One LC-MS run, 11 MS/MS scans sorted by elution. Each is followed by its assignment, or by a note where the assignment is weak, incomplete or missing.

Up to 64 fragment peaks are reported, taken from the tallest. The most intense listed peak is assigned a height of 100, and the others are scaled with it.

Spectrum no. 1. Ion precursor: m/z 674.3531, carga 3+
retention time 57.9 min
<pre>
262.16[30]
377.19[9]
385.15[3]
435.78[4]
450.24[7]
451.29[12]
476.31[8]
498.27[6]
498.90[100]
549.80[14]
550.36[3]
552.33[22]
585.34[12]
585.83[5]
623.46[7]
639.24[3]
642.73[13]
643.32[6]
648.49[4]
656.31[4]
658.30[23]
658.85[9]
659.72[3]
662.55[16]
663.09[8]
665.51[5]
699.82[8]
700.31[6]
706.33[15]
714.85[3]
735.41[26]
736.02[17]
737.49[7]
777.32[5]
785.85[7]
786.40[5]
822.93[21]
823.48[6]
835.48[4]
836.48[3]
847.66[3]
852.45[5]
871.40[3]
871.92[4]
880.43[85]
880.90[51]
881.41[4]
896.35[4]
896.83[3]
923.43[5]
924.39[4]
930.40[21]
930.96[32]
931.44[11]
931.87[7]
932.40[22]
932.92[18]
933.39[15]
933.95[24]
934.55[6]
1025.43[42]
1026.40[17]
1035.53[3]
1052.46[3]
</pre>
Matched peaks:
  262.16 y2
  377.19 y3
  706.33 y6
  1025.43 y9
  642.73 y12^2
  737.49 b1
  498.90 b4^2
  658.30 b7^2
  822.93 b10^2
  880.43 b11^2
  1026.40 y9 M+1
First choice: (tmtpro)-K(tmtpro)GSN(deam)GFDLTDDSR
Reliability: 0.95
Close rivals: none found
Mods: a TMTpro tag on the N-terminus, a TMTpro tag on K1 and deamidation on N4 | Chemical formula: C73[13C]14H139N19[15N]4O31 | Error: +0.8 ppm | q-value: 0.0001 | Residues whose order the peaks leave open: G2-N4, G5-D7, L8-D10, S12-R13

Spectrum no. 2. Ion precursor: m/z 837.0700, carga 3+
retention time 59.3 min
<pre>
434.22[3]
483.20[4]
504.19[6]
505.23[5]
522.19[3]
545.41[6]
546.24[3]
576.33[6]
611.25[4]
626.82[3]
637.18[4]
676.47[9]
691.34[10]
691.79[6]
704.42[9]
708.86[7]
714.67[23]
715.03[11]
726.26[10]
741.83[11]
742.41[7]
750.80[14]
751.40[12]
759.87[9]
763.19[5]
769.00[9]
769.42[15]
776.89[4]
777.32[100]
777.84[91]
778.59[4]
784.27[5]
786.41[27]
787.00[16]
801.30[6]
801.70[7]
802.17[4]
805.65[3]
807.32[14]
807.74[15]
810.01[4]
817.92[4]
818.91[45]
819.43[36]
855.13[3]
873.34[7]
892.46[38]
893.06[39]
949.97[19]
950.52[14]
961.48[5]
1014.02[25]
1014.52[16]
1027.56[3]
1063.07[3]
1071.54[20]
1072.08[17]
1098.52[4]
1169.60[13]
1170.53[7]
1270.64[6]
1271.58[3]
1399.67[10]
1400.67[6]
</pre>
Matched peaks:
  483.20 y4
  611.25 y5
  726.26 y6
  873.34 y7
  434.22 b1
  576.33 b3
  704.42 b4
  961.48 b6
  818.91 b9^2
  892.46 b10^2
  949.97 b11^2
  1014.02 b12^2
  676.47 a4
  1071.54 b13^2 or b7-H2O
First choice: (tmtpro)-EAAQEQQDK(tmtpro)FN(deam)QDYDA
Reliability: 0.95
Close rivals: none found
Mods: a TMTpro tag on the N-terminus, a TMTpro tag on K9 and deamidation on N11 | Chemical formula: C95[13C]14H163N23[15N]4O40 | Error: -0.8 ppm | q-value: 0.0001 | Residues whose order the peaks leave open: E5-Q6, Q7-K9, D13-A16

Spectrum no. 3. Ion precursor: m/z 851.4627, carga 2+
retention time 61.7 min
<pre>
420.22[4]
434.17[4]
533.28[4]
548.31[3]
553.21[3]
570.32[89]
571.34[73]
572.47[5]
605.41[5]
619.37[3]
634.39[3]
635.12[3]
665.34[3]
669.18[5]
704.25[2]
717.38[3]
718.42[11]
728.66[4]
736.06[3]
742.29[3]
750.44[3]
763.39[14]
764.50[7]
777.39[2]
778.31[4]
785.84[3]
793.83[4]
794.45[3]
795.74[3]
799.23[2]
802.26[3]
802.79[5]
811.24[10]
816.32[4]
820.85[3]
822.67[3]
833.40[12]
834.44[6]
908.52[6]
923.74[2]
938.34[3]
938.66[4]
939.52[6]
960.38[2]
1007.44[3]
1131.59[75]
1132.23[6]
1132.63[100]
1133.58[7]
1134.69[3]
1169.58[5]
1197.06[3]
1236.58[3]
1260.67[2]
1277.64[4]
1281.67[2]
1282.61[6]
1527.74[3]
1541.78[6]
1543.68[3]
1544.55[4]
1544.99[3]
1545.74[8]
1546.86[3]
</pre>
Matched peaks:
  570.32 y6
  742.29 y8
  938.34 y10
  1281.67 y13
  420.22 b1
  533.28 b2
  634.39 b3
  763.39 b4
  1131.59 b8
  553.21 y6-NH3
  764.50 b4 M+1
First choice: (tmtpro)-DLTEPVGDPGAGLR with an M+1 precursor
Reliability: 0.50
Close rivals: none found

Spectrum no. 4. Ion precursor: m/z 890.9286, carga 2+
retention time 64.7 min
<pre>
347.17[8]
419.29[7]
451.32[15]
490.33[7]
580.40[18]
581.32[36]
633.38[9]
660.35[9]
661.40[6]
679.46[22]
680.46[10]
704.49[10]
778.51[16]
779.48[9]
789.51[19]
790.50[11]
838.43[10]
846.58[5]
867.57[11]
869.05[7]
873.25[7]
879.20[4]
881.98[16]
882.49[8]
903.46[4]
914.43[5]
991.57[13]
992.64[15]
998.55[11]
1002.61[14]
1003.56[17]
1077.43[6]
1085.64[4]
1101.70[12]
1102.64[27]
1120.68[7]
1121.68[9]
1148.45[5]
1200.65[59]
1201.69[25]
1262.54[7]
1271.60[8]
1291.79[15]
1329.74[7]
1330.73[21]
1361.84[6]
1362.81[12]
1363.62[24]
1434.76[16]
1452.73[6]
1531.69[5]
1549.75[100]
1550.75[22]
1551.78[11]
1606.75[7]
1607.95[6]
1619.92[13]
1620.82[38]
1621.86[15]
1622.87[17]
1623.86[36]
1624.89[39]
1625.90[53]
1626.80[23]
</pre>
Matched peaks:
  347.17 y3
  581.32 y5
  914.43 y8
  1077.43 y9
  1148.45 y10
  1262.54 y11
  1363.62 y12
  633.38 b3
  704.49 b4
  867.57 b5
  998.55 b6
  1085.64 b7
  1200.65 b8
  1271.60 b9
  1434.76 b10
  1549.75 b11
  1606.75 b12
  1531.69 b11-H2O
  881.98 precursor-H2O^2
  1201.69 b8 M+1
  1550.75 b11 M+1
  1607.95 b12 M+1
First choice: (tmtpro)-LTNAYMSDAYN(deam)GR
Reliability: 0.99
Close rivals: none found
Mods: a TMTpro tag on the N-terminus and deamidation on N11 | Chemical formula: C70[13C]7H118N18[15N]2O26S | Error: +0.2 ppm | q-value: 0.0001 | Residues whose order the peaks leave open: none

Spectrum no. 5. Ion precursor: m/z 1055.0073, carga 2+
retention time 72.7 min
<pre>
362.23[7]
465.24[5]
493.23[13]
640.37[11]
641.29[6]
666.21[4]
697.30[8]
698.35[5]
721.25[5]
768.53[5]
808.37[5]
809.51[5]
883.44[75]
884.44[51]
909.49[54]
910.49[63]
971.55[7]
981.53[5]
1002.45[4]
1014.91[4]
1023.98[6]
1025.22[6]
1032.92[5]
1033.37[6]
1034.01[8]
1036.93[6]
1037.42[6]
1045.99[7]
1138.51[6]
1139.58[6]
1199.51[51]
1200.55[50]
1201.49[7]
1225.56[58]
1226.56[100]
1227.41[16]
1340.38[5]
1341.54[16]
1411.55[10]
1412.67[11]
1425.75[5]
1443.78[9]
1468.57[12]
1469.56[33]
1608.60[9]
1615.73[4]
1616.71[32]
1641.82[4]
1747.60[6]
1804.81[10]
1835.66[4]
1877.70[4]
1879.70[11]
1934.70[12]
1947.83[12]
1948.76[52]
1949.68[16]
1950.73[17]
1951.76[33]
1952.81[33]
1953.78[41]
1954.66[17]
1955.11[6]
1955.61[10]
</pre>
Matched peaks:
  721.25 y7
  808.37 y8
  909.49 y9
  1138.51 y12
  1225.56 y13
  1411.55 y15
  1468.57 y16
  1615.73 y17
  362.23 b1
  493.23 b2
  640.37 b3
  697.30 b4
  768.53 b5
  883.44 b6
  1199.51 b10
  465.24 a2
  641.29 b3 M+1
  884.44 b6 M+1
  1412.67 y15 M+1
First choice: (tmtpro)-GMFGADSGGDTSGYGGLVR with an M+1 precursor
Reliability: 0.99
Close rivals: none found
Mods: a TMTpro tag on the N-terminus | Chemical formula: C83[13C]7H139N23[15N]2O31S | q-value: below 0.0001 | Residues whose order the peaks leave open: G8-D10, G13-R19

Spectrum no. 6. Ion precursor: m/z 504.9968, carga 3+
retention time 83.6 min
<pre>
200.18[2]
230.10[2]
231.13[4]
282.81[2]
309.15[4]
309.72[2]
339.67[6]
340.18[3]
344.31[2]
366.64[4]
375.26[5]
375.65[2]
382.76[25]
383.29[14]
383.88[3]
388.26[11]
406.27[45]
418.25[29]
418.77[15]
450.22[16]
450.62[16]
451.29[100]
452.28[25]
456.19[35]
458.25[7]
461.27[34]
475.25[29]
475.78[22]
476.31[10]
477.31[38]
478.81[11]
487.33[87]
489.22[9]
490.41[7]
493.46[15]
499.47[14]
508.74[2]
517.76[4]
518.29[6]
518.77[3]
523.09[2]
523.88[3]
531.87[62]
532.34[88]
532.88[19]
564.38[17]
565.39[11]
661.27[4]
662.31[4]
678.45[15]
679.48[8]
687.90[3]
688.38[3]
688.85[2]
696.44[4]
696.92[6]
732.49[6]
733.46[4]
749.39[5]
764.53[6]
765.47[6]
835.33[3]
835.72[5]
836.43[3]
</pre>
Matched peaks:
  451.29 y1
  564.38 y2
  835.33 b4
  418.25 b4^2
  475.25 b5^2
  661.27 b3-H2O
  461.27 b1 or y5^2
  452.28 y1 M+1
First choice: (tmtpro)-RMSRLLK(tmtpro) with an M+1 precursor
Reliability: 0.90
Close rivals: none found
Mods: a TMTpro tag on the N-terminus and a TMTpro tag on K7 | Chemical formula: C54[13C]14H124N16[15N]4O15S | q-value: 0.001 | Residues whose order the peaks leave open: R1-R4

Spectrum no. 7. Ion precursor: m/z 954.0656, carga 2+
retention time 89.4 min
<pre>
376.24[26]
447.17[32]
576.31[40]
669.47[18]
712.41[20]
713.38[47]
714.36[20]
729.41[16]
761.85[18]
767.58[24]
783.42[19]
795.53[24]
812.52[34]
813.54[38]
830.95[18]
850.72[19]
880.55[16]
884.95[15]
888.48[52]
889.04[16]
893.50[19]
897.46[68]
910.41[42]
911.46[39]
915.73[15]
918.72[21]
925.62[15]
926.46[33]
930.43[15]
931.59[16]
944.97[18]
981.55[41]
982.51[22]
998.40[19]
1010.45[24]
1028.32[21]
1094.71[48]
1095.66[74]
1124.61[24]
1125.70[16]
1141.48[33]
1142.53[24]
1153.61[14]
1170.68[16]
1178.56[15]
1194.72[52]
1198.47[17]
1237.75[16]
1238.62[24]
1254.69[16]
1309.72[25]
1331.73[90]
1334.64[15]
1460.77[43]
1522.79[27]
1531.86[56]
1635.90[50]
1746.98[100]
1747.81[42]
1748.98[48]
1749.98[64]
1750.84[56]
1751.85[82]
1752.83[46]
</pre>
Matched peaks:
  669.47 y7
  982.51 y10
  1095.66 y11
  1194.72 y12
  1331.73 y13
  1460.77 y14
  1531.86 y15
  376.24 b1
  447.17 b2
  576.31 b3
  713.38 b4
  812.52 b5
  925.62 b6
  1238.62 b9
  1309.72 b10
  712.41 b12^2
  1522.79 b13
  1635.90 b14
  893.50 y9-H2O
  944.97 precursor-H2O^2
  714.36 b4 M+1
First choice: (tmtpro)-AAEHVLAQ(deam)LAGGVIPR
Reliability: 0.90
Close rivals: none found
Mods: a TMTpro tag on the N-terminus and deamidation on Q8 | Chemical formula: C79[13C]7H144N22[15N]2O24 | Error: +10.8 ppm | Residues whose order the peaks leave open: A7-L9, P15-R16

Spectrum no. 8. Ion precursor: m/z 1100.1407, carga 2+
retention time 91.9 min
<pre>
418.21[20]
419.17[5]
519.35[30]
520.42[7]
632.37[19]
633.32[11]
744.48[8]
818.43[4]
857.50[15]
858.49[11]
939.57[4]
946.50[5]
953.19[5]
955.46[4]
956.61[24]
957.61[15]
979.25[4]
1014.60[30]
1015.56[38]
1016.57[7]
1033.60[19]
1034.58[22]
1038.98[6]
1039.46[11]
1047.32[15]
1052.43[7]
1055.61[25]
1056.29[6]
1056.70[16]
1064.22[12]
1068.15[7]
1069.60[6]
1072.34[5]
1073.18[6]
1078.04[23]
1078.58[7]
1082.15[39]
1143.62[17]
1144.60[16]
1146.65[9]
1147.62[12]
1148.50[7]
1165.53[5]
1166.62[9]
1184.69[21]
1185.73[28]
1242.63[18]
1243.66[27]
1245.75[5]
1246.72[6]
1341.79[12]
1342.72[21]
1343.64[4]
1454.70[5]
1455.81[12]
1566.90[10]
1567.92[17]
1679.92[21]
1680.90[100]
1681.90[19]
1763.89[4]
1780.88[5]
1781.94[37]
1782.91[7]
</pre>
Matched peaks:
  632.37 y6
  818.43 y8
  1014.60 y10
  1143.62 y11
  1242.63 y12
  1341.79 y13
  1454.70 y14
  1679.92 y16
  1780.88 y17
  418.21 b1
  519.35 b2
  744.48 b4
  857.50 b5
  956.61 b6
  1055.61 b7
  1184.69 b8
  1566.90 b12
  1763.89 y17-NH3
  939.57 b6-NH3
  1166.62 b8-H2O
  419.17 b1 M+1
  520.42 b2 M+1
  957.61 b6 M+1
First choice: (tmtpro)-LTPQLVVEPVADVSGTLR with an M+1 precursor
Reliability: 0.99
Close rivals: none found
Mods: a TMTpro tag on the N-terminus | Chemical formula: C92[13C]7H169N23[15N]2O30 | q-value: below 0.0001 | Residues whose order the peaks leave open: P3-Q4, P9-V10, A11-D12, V13-R18

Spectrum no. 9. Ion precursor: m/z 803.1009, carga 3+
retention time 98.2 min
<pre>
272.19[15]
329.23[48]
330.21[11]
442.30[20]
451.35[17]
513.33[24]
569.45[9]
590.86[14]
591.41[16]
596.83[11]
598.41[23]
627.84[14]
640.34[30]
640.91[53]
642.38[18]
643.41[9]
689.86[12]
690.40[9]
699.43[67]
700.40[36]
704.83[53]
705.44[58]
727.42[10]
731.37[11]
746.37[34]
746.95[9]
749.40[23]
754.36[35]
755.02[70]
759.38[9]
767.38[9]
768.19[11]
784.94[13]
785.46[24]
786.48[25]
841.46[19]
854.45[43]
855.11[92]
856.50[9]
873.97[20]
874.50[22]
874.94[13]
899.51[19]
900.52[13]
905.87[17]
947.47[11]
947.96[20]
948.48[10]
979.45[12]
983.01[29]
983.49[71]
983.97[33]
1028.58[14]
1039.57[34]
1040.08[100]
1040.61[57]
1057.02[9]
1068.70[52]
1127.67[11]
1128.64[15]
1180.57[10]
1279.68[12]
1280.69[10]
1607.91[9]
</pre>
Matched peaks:
  272.19 y2
  329.23 y3
  442.30 y4
  513.33 y5
  642.38 y6
  699.43 y7
  899.51 y9
  1127.67 y11
  785.46 y15^2
  1180.57 b8
  1279.68 b9
  704.83 b10^2
  754.36 b11^2
  854.45 b13^2
  947.96 b15^2
  983.49 b16^2
  1039.57 b17^2
  873.97 b14-H2O^2
  643.41 y6 M+1
  700.40 y7 M+1
  900.52 y9 M+1
  1280.69 b9 M+1
First choice: (tmtpro)-LAAYNDDLVEVVTGEAIGPR with an M+1 precursor
Reliability: 0.98
Close rivals: none found
Mods: a TMTpro tag on the N-terminus | Chemical formula: C100[13C]7H173N25[15N]2O35 | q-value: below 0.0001 | Residues whose order the peaks leave open: L1-N5, D6-L8, V12-T13, P19-R20

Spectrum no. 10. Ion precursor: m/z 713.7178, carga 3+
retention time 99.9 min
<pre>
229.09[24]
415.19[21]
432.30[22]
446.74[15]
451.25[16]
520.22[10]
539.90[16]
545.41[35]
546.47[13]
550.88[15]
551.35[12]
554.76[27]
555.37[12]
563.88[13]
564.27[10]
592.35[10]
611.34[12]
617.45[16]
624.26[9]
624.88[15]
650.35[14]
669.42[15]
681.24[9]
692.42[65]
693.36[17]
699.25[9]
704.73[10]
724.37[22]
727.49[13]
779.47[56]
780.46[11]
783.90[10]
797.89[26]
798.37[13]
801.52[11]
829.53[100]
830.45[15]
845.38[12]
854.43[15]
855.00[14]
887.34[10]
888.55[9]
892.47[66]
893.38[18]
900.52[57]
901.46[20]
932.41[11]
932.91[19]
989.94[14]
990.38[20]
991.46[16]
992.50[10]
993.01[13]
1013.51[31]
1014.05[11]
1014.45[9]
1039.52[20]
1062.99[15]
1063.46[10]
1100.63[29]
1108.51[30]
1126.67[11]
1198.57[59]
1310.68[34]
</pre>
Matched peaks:
  432.30 y4
  545.41 y5
  692.42 y6
  829.53 y7
  900.52 y8
  451.25 y8^2
  1013.51 y9
  1100.63 y10
  550.88 y10^2
  624.26 y11^2
  681.24 y12^2
  650.35 b3
  779.47 b4
  892.47 b5
  1039.52 b6
  1126.67 b7
  1310.68 b9
  724.37 b10^2
  797.89 b11^2
  854.43 b12^2
  932.41 b14^2
  1108.51 b7-H2O
  611.34 b8-H2O^2
  415.19 y4-NH3 or y7^2
  546.47 y5 M+1
  693.36 y6 M+1
  780.46 b4 M+1
  830.45 y7 M+1
  893.38 b5 M+1
  901.46 y8 M+1
First choice: (tmtpro)-DTEELFSLAHFIGVTR
Reliability: 0.99
Close rivals: none found
Mods: a TMTpro tag on the N-terminus | Chemical formula: C91[13C]7H152N22[15N]2O29 | Error: -0.8 ppm | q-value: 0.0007 | Residues whose order the peaks leave open: D1-E3, G13-V14, T15-R16

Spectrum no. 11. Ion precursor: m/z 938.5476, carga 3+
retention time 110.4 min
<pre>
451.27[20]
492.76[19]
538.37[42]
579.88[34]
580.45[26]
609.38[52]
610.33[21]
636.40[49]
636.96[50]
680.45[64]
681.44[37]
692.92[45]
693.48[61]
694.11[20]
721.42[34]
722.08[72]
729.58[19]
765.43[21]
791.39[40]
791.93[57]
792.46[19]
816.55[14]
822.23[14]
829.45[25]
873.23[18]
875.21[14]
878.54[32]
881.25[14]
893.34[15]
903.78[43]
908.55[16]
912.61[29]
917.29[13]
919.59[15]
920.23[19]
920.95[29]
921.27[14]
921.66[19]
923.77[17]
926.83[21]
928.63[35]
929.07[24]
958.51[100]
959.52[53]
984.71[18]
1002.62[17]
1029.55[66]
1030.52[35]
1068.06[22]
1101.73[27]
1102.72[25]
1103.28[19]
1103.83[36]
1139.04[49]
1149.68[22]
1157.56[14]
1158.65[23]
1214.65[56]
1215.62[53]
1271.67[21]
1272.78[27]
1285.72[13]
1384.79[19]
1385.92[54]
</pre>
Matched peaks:
  451.27 y1
  538.37 y2
  609.38 y3
  680.45 y4
  958.51 y6
  1029.55 y7
  1157.56 y8
  1214.65 y9
  1285.72 y10
  729.58 b4
  816.55 b5
  1002.62 b7
  1101.73 b8
  1158.65 b9
  1384.79 b11
  692.92 b11^2
  721.42 b12^2
  893.34 b16^2
  928.63 b17^2
  1103.28 b20^2
  1139.04 b21^2
  984.71 b7-H2O
  919.59 b17-H2O^2
  610.33 y3 M+1
  959.52 y6 M+1
  1030.52 y7 M+1
  1215.62 y9 M+1
First choice: (tmtpro)-VVLISSVVGLLGSAGQAN(deam)YAASK(tmtpro)
Reliability: 0.95
Close rivals: none found
Mods: a TMTpro tag on the N-terminus, deamidation on N18 and a TMTpro tag on K23 | Chemical formula: C114[13C]14H215N27[15N]4O38 | Error: +0.5 ppm | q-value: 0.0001 | Residues whose order the peaks leave open: V1-I4, S6-V7, N18-Y19

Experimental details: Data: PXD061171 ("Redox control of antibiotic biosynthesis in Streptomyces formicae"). Taxon: Streptomyces formicae. Conditions of this sample: material: whole-cell biomass; medium: SFM agar; time: 5 days growth. The protease here was trypsin. Data were collected with CID fragmentation on Orbitrap Eclipse. The fragment scans are low resolution (about ±0.5 m/z).